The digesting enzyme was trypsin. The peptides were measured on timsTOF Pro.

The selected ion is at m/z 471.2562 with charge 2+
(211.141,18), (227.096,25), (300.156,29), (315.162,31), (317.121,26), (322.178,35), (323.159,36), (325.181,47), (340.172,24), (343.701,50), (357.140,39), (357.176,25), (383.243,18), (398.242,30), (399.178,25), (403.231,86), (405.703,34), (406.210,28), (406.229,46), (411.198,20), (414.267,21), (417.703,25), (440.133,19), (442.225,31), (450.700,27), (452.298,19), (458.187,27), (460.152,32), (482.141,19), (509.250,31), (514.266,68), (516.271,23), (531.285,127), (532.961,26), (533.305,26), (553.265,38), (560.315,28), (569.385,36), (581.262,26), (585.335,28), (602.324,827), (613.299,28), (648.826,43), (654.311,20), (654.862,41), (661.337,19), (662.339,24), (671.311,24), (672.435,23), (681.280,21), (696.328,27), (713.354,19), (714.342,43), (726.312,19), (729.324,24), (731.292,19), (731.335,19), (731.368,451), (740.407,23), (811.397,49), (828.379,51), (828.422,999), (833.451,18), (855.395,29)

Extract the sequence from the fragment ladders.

A precursor at m/z 471.2562 with charge 2+ means a neutral mass of 940.498 Da.

From the C-terminus, the y series, with water plus one proton (19.018) as its origin:
y? 403.231: +384.213 = residues left unassigned
y? 531.285: +128.054 = Q
y? 602.324: +71.039 = A
y? 731.368: +129.044 = E
y? 828.422: +97.054 = P
Intact peptide (MH+) less the final y ion: 113.08 = L/I

Partial sequence: LPEAQ<gap 384.213>. L stands for leucine or isoleucine, which have the same mass.

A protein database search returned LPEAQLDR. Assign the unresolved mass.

LDR accounts for the 384.213 gap (calc. 384.212).
Calculated mass 940.498 Da; observed 940.498 Da.

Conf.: 0.99
Peak assignments: y3 = 403.231, y4 = 531.285, y5 = 602.324, y6 = 731.368, y7 = 828.422, b2 = 211.141, y4-NH3 = 514.266, y6-H2O = 713.354, y6-NH3 = 714.342, y6-H2O^2 = 357.176, y7-NH3 = 811.397, y7-H2O^2 = 405.703, b3-H2O = 322.178, internal PEAQLD = 654.311